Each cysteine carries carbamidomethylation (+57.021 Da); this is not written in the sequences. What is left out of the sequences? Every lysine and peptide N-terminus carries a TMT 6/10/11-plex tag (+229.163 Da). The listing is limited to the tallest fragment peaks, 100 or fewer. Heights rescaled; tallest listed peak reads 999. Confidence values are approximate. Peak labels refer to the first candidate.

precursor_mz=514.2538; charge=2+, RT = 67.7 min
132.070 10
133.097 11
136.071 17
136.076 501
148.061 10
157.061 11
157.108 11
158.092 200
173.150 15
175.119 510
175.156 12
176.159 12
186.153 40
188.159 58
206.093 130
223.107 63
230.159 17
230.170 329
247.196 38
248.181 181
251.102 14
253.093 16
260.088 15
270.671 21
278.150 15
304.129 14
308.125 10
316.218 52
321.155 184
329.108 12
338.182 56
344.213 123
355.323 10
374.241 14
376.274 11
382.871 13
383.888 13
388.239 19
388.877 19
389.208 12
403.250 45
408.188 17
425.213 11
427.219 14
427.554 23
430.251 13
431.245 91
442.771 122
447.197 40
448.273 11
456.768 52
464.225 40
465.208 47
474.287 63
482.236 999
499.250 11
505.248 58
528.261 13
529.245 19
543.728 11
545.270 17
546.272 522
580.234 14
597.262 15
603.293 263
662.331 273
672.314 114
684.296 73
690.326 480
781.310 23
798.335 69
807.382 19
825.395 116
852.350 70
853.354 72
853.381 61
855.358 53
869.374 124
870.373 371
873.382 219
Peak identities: 136.076 Imm-Y, 157.108 y1-18, 158.092 y1-17, 175.119 y1, 223.107 int SY-28, 230.170 cleaved tag, 251.102 int SY, 260.088 int SDG, 308.125 int GSY, 316.218 a1, 321.155 y2-17, 338.182 y2, 344.213 b1, 403.250 a2, 408.188 y3-17, 425.213 y3, 431.245 b2, 464.225 y4-18, 465.208 y4-17, 482.236 y4, 505.248 parent-18(2+), 528.261 b3-18, 529.245 b3-17, 546.272 b3, 580.234 y5-17, 597.262 y5, 603.293 b4, 662.331 a5, 672.314 b5-18, 684.296 y6, 690.326 b5, 825.395 a6, 853.381 b6
Top candidate: NSDGSYR
Confidence: confident
Modified residues: only the fixed ones
Theoretical neutral mass: 1026.4933 Da
Precursor mass error: -0.3 ppm
Matched intensity: 71%
Bond coverage: 6 of 6
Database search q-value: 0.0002
Protein: Plasma membrane calcium-transporting ATPase 1 (ATP2B1, P20020)
Location: 591-597
Organism: Homo sapiens
Observed mass: 1026.493 Da
Order not shown by the fragments: none

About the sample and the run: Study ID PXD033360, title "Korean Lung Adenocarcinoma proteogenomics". The biological material was derived from Homo sapiens. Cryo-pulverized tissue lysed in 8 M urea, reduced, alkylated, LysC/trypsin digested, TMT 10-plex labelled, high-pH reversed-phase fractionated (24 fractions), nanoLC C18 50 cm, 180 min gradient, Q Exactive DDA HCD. Recorded for this sample: material: lung tissue; clinical group: never-smoker lung adenocarcinoma without EGFR or ALK alteration; extract: tryptic peptides, high-pH reversed-phase fraction, global proteome; fraction: 10. Peptides were produced with trypsin as the protease. Instrument: Q Exactive, HCD.